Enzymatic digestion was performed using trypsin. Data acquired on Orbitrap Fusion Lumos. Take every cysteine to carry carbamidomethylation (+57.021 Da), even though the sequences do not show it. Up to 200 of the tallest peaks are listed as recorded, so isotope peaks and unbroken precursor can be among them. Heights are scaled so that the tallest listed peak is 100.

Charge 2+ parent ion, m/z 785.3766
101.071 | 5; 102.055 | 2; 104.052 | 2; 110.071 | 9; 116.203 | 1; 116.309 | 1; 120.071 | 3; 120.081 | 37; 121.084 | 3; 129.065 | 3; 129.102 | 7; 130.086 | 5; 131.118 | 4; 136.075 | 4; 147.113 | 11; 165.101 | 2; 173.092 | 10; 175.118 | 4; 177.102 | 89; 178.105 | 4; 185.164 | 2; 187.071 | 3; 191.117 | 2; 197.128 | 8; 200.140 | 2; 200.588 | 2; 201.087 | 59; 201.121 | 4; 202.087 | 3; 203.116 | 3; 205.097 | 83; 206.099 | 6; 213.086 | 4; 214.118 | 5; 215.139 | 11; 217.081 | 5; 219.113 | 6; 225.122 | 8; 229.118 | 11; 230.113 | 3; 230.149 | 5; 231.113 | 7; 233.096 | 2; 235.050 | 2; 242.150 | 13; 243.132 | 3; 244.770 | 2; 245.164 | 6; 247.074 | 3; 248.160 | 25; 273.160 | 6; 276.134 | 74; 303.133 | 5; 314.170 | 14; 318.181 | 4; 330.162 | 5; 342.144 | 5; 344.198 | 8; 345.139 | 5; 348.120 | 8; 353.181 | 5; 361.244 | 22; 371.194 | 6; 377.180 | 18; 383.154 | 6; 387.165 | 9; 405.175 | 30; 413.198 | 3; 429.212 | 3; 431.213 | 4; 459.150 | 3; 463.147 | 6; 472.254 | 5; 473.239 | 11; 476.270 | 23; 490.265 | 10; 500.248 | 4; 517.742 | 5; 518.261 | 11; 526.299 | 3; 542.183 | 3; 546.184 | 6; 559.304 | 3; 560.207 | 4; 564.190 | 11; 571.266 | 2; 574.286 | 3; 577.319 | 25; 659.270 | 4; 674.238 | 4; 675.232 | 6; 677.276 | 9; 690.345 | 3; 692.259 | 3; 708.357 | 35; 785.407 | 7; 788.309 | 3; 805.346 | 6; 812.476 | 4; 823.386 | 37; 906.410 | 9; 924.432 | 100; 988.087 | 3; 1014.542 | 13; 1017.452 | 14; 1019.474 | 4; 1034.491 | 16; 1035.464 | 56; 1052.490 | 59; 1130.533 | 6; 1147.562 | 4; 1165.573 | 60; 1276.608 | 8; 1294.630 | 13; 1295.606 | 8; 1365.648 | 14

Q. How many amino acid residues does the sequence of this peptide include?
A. 14 residues.

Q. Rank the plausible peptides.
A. GFAELQTDMTDLTK (very strong)

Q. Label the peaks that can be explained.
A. 101.07 [imm Q], 102.06 [imm E], 104.05 [imm M], 120.08 [imm F], 121.08 [imm F iso1], 129.10 [y1-H2O], 130.09 [y1-NH3], 147.11 [y1], 173.09 [int. AE-CO], 177.10 [a2], 178.11 [a2 iso1], 191.12 [int. FA-CO], 197.13 [int. LT-H2O], 201.09 [int. AE], 201.12 [int. DL-CO], 202.09 [int. AE iso1], 205.10 [b2], 206.10 [b2 iso1], 215.14 [int. LT], 217.08 [int. TD], 219.11 [int. FA], 225.12 [int. EL-H2O], 229.12 [int. DL], 230.11 [int. QT], 230.15 [y2-H2O], 233.10 [int. MT], 242.15 [int. LQ], 243.13 [int. EL], 247.07 [int. DM], 248.16 [y2], 276.13 [b3], 314.17 [int. AEL], 345.14 [int. QTD], 348.12 [int. TDM], 353.18 [int. ELQ-H2O], 361.24 [y3], 371.19 [int. ELQ], 377.18 [a4], 387.17 [b4-H2O], 405.18 [b4], 431.21 [int. TDLT], 463.15 [int. DMTD], 476.27 [y4], 490.27 [a5], 500.25 [b5-H2O], 517.74 [y9-H2O 2+], 518.26 [b5], 559.30 [y5-H2O], 574.29 [y10-H2O 2+], 577.32 [y5], 690.35 [y6-H2O], 708.36 [y6], 823.39 [y7], 924.43 [y8], 1035.46 [y9-NH3], 1052.49 [y9], 1147.56 [y10-H2O], 1165.57 [y10], 1276.61 [y11-H2O], 1365.65 [y12]

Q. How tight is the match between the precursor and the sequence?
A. A theoretical m/z of 785.3769 puts the error at -0.4 ppm.

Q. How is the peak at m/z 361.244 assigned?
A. m/z 361.244 corresponds to y3, i.e. the last 3 residues (LTK), charge 1+.